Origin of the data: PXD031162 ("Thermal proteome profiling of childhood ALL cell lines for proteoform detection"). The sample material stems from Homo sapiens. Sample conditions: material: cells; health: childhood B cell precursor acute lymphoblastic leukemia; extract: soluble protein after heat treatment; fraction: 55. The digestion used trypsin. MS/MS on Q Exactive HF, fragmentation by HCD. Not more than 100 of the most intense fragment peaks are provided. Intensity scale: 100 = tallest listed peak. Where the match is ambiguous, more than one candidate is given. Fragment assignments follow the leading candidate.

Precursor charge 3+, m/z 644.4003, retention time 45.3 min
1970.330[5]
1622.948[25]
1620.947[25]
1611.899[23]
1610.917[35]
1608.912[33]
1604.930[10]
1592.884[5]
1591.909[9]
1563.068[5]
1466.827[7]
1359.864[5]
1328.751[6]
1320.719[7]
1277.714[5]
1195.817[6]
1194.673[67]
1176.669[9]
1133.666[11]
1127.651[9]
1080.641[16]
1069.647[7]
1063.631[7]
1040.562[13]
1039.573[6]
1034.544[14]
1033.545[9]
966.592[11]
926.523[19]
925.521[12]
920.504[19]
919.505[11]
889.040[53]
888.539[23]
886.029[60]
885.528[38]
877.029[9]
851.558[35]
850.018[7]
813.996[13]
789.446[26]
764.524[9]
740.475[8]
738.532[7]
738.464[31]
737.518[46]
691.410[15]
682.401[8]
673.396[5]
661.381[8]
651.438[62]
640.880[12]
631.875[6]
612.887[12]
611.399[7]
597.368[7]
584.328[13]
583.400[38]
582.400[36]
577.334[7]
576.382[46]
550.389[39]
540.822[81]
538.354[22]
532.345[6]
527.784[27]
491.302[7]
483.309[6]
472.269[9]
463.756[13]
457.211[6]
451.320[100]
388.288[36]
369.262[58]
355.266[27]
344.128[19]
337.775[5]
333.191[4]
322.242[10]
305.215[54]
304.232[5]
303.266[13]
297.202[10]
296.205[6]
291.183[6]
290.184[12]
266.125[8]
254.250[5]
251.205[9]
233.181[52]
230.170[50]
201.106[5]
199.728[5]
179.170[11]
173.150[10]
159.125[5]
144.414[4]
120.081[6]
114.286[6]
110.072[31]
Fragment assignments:
* 451.320 = y1
* 550.389 = y2
* 651.438 = y3
* 738.464 = y4
* 851.558 = y5
* 1194.673 = y8
* 737.518 = b1
* 369.262 = b1²⁺
* 483.309 = b3²⁺
* 1080.641 = b4
* 540.822 = b4²⁺
* 597.368 = b5²⁺
* 640.880 = b6²⁺
* 691.410 = b7²⁺
* 1176.669 = y8-H2O
* 631.875 = b6-H2O²⁺
* 682.401 = b7-H2O²⁺
* 344.128 = internal PMD
* 457.211 = internal PMDL
* 305.215 = whole tag
Proposed peptide: (+304.21)-K(+304.21)PMDLSTVK(+304.21)
Confidence: secure, 99%
Calculated mass: 1930.1743 Da
Mass error: +2.5 ppm
Explained intensity: 36%
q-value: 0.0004
Protein: E3 ubiquitin-protein ligase TRIM33 (TRIM33, Q9UPN9)
Location: 999-1007